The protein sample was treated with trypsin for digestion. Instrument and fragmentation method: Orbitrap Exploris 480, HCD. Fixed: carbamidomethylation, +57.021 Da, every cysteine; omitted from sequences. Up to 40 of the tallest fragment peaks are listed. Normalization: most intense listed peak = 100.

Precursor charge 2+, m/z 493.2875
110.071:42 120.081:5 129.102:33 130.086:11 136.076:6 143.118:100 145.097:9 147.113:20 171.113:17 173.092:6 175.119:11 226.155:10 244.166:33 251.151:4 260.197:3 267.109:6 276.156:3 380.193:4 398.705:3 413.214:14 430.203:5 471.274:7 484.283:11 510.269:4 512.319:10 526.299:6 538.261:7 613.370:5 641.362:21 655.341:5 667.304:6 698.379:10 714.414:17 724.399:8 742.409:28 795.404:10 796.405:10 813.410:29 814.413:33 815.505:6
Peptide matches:
1) RILEETPK (very high, 99%)
PTMs: none
Molecular formula: C43H76N12O14
Monoisotopic mass: 984.5604 Da
Error: +0.1 ppm
Bond coverage: 4 of 7
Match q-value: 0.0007
Explained peaks:
y1-H2O 129.10
y1-NH3 130.09
y1 147.11
y2-H2O 226.16
y2 244.17
precursor-H2O++ 484.28
b4 512.32
a5 613.37
b5 641.36
y6-H2O 698.38
a6 714.41
b6-H2O 724.40
b6 742.41